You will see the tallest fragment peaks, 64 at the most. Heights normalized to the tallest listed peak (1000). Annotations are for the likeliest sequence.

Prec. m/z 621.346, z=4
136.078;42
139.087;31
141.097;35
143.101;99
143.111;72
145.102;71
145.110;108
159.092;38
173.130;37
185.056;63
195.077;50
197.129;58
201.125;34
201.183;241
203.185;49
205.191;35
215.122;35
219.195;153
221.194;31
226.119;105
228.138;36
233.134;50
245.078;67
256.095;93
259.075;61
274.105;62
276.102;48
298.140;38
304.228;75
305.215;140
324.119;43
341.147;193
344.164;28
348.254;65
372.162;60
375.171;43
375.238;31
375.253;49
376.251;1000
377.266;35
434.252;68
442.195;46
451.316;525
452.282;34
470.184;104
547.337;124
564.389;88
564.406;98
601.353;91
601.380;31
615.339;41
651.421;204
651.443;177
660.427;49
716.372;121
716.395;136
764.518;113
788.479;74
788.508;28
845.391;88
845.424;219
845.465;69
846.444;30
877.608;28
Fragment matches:
  451.316 y1+
  564.406 y2+
  651.443 y3+
  764.518 y4+
  877.608 y5+
  376.251 b1+
  601.353 b3+
  716.395 b4+
  845.424 b5+
  348.254 a1+
  256.095 int DSA-H2O
  274.105 int DSA
  341.147 int PQD
  375.171 int VQM(+15.99)
  305.215 tag ion
Peptide: (+304.21)-APQDEIDSAVQM(+15.99)LLSLK(+304.21)
Confidence: 99%
Modified residues: an iTRAQ 8-plex tag on the N-terminus, oxidation on M12 and an iTRAQ 8-plex tag on K17; Cleavages seen: 9 of 16; Protein match: Tryptophan--tRNA ligase, cytoplasmic (WARS1, A0ABI7XNA1); Residues whose order the peaks leave open: P2-Q3, I6-M12

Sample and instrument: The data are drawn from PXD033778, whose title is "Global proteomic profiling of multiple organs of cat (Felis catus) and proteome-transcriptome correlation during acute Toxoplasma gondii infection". Material from Felis catus was analysed. The sample: time: 7 days post-infection. Proteins were subjected to digestion with trypsin. Mass spectrometer: TripleTOF 5600.